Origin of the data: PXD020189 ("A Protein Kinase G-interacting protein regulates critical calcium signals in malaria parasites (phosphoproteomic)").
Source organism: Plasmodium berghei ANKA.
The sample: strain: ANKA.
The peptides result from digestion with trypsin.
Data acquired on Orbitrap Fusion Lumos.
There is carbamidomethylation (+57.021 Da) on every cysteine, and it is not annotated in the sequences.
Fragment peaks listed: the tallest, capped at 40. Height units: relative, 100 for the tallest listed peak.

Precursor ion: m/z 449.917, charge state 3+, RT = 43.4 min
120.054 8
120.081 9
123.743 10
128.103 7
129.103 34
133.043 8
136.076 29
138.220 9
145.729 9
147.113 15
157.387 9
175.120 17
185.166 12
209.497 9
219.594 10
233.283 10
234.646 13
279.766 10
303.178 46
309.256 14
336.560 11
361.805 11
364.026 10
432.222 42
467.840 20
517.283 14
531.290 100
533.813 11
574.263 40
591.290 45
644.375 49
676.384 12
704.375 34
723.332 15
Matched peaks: y1 +R at 175.120, y2 +Q at 303.178, y3 +E at 432.222, y4 +V at 531.290, y5 +L at 644.375, b5 at 591.290, b6 +I at 704.375, b5-NH3 at 574.263, a6 at 676.384, imm Y at 136.076
Candidate: KNAYNILVEQR (firm, 99%)
Mods: none | Molecular formula: C59H98N18O18 | Calculated monoisotopic mass: 1346.7306 Da | Matched intensity: 59% | Bonds covered: 6 of 10 | Source protein: Translocon component PTEX150 (PBANKA_1008500, A0A509AMM9) | Location: 796-806 | Measured neutral mass: 1346.729 Da | Stretches of unproven order: K1-N5